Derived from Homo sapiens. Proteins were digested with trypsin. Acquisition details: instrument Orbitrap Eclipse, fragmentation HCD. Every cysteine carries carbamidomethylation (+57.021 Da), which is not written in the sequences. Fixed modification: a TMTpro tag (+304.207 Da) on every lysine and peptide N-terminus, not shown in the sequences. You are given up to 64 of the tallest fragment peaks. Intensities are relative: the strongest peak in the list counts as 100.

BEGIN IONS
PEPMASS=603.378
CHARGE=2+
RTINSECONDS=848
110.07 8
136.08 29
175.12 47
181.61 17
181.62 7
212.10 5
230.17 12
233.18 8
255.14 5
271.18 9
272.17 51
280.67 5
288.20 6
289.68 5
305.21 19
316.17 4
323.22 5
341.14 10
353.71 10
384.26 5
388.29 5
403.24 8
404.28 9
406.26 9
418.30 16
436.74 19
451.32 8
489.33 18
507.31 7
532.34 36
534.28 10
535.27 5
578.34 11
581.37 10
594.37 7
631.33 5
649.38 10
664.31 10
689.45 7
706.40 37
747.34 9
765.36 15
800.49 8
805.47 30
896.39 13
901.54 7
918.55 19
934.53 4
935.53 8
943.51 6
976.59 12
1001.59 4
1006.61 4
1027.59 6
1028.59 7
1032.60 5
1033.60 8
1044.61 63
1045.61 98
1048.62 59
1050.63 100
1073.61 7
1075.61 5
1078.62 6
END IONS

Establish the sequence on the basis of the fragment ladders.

With m/z 603.378 and charge 2+, the precursor has a neutral mass of 1204.741 Da.

Start at 19.018 (water plus a proton) and follow the y series from the C-terminus:
y1 175.12: +156.10 = R
y2 288.20: +113.08 = L/I
y 800.49: +512.29 = a stretch of undetermined residues
The last y ion falls 405.26 short of MH+, which corresponds to T with the terminal +304.21

The b-ion series, read from the N-terminus, with a start of 1.007 (one proton):
b1 406.26: +405.25 = T with the terminal +304.21
b2 507.31: +101.05 = T
b3 578.34: +71.03 = A
b4 706.40: +128.06 = Q
b5 805.47: +99.07 = V
b6 918.55: +113.08 = L/I
From the final b ion to the whole peptide (MH+ minus water): 269.19 = maybe L/I + R; order not shown

Result: TTAQVLIR, 1204.746 Da (calculated). The ladders do not distinguish L from I.

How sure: 0.99
Marked peaks:
mz,ion
175.12,y1
288.20,y2
800.49,y7
406.26,b1
507.31,b2
578.34,b3
706.40,b4
805.47,b5
918.55,b6
271.18,y2-NH3
384.26,y3-NH3
594.37,prec-H2O^2
305.21,cleaved tag